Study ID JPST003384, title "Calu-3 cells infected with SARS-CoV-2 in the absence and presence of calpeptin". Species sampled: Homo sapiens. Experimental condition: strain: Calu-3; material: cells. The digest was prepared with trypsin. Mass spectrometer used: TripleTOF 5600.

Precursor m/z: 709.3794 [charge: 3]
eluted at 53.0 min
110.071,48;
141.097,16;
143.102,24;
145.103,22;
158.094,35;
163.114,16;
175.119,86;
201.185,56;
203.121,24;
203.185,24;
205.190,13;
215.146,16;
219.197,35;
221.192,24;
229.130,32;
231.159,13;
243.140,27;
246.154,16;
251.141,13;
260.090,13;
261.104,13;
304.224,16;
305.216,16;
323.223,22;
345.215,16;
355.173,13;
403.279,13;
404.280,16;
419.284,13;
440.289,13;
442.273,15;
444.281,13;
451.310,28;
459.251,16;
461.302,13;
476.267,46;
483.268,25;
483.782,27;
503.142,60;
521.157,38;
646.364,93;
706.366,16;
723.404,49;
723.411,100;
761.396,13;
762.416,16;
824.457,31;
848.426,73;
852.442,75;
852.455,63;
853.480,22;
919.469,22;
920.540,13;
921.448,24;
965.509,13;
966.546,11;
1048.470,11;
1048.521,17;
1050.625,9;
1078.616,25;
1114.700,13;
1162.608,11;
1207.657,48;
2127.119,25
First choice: [iTRAQ8plex]-RFDEILEASDGIMVAR
Assignment confidence: firm
Runners-up: none
Molecular formula: C85[13C]7H152N25[15N]O29S | Monoisotopic mass: 2125.1144 Da | Precursor error: +0.9 ppm | Cleavages seen: 12 of 15 | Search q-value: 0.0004 | Species: Homo sapiens | Neutral mass: 2125.116 Da | Order not fixed by the main ion series: F2-D3, G11-I12, M13-V14
Annotated peaks: 175.119 (y1); 246.154 (y2); 476.267 (y4); 646.364 (y6); 761.396 (y7); 848.426 (y8); 919.469 (y9); 1048.521 (y10); 231.159 (b1^2+); 723.411 (b3); 852.455 (b4); 483.268 (b5^2+); 1078.616 (b6); 1207.657 (b7); 158.094 (y1-NH3); 229.130 (y2-NH3); 824.457 (a4); 1050.625 (a6)